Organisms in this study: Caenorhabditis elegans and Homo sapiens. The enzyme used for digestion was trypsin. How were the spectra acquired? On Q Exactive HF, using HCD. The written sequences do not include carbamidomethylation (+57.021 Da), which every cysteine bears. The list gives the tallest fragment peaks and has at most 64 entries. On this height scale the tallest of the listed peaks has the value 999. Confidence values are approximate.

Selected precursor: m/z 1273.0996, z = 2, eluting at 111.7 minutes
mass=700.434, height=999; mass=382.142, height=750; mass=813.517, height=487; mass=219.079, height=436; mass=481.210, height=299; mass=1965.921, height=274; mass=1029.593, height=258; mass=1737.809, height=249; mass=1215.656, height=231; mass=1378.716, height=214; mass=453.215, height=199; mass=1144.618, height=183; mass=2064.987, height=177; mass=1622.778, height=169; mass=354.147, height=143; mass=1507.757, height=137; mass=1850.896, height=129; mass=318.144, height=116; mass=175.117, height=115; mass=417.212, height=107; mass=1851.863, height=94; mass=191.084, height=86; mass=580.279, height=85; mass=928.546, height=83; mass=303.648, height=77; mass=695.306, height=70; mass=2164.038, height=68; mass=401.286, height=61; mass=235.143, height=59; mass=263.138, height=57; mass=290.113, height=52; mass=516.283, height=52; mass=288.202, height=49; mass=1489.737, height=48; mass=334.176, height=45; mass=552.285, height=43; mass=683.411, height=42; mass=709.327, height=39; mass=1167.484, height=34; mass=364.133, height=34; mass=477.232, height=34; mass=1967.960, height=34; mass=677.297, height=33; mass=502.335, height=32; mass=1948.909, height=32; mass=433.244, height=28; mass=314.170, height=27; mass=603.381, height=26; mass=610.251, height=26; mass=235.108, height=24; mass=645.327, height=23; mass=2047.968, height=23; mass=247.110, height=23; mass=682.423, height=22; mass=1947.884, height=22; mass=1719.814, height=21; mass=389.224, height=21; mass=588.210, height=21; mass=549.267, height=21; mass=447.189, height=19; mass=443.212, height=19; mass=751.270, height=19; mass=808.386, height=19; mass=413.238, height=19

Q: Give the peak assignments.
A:
ion	m/z
y1 +R	175.117
y2 +I	288.202
y3 +L	401.286
y4 +T	502.335
y5 +T	603.381
y6 +P	700.434
y7 +I	813.517
y8 +D	928.546
y9 +T	1029.593
y10 +D	1144.618
y11 +A	1215.656
y12 +Y	1378.716
y13 +E	1507.757
y14 +D	1622.778
y15 +D	1737.809
y16 +L	1850.896
y17 +D	1965.921
y18 +V	2064.987
y19 +V	2164.038
b2 +M[Oxidation]A	219.079
b3 +Y	382.142
b4 +V	481.210
b5 +V	580.279
b6 +D	695.306
b7 +L	808.386
b10 +DDE	1167.484
y6-H2O	682.423
y6-NH3	683.411
y13-H2O	1489.737
y15-H2O	1719.814
y17-NH3	1948.909
y18-NH3	2047.968
b3-CH4SO	318.144
b3-H2O	364.133
b4-CH4SO	417.212
b5-CH4SO	516.283
b6-H2O	677.297
a2	191.084
a3	354.147
a4	453.215
a5	552.285
int. AY	235.108
int. YV-CO	235.143
int. YV	263.138
int. VVD	314.170
int. AYV	334.176
int. IPTT	413.238
int. AYVV	433.244
int. VDLD	443.212
int. YVVD	477.232

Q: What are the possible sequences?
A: M[Oxidation]AYVVDLDDEYADTDIPTTLIR
Certainty: confident
Also possible: none found

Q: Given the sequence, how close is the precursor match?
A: A theoretical m/z of 1273.1044 puts the error at -3.7 ppm.

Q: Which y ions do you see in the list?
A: y1, y2, y3, y4, y5, y6, y7, y8, y9, y10, y11, y12, y13, y14, y15, y16, y17, y18 and y19.

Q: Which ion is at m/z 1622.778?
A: m/z 1622.778 is identified as y14, representing the last 14 residues (DEYADTDIPTTLIR), charge 1+.

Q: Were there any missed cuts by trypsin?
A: Count: 0.